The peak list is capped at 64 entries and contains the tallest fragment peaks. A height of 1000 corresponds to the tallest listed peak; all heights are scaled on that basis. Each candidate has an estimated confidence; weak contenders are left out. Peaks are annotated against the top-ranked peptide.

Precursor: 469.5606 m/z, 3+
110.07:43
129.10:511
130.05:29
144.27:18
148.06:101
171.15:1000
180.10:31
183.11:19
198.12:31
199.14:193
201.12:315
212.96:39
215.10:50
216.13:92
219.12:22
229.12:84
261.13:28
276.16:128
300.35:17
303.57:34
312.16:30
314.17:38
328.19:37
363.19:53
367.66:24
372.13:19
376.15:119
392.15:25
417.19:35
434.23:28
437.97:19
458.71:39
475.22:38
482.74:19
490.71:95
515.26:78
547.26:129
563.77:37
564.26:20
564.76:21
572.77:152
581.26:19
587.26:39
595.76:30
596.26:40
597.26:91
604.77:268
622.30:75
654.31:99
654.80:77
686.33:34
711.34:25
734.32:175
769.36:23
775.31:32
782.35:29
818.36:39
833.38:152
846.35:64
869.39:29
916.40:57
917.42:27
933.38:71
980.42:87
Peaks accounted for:
148.06	y1 +E
276.16	y2 +K
363.19	y3 +S
434.23	y4 +A
597.26	y5 +M[Dioxidation]
734.32	y6 +H
367.66	y6++
833.38	y7 +V
417.19	y7++
980.42	y8 +M[Oxidation]
490.71	y8++
547.26	y9++ +L
604.77	y10++ +D
654.31	y11++ +V
199.14	b2 +VV
314.17	b3 +D
130.05	y1-H2O
458.71	y8-CH4SO++
515.26	y9-CH4SO++
572.77	y10-CH4SO++
595.76	y10-H2O++
596.26	y10-NH3++
622.30	y11-CH4SO++
171.15	a2
198.12	internal-SK-H2O
201.12	internal-DL-CO
215.10	internal-VD
216.13	internal-SK
229.12	internal-DL
261.13	internal-LM[Oxidation]
328.19	internal-VDL
372.13	internal-HM[Dioxidation]A
376.15	internal-DLM[Oxidation]
475.22	internal-VDLM[Oxidation]
110.07	imm(H)
Sequence: VVDLM[Oxidation]VHM[Dioxidation]ASKE, probability 90%
Molecular formula: C58H99N15O21S2 | Monoisotopic mass: 1405.6581 Da | Precursor error: +1.3 ppm | Backbone bonds with an ion: 11 of 11 | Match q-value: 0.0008 | Protein: Glyceraldehyde-3-phosphate dehydrogenase (GAPDH, P10096) | Species: Bos taurus | Measured neutral mass: 1405.660 Da | Order not shown by the fragments: none

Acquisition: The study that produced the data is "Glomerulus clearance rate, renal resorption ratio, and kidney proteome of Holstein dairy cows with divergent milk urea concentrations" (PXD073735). The sample material stems from Bos taurus. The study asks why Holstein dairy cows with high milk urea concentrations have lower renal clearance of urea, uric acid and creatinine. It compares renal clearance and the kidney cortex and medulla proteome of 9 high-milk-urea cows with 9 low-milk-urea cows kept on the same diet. The sample: strain: German Holstein; material: kidney cortex and medulla; medium: total mixed ration, 15% crude protein. Proteins were subjected to digestion with trypsin. The instrument used was Q Exactive HF.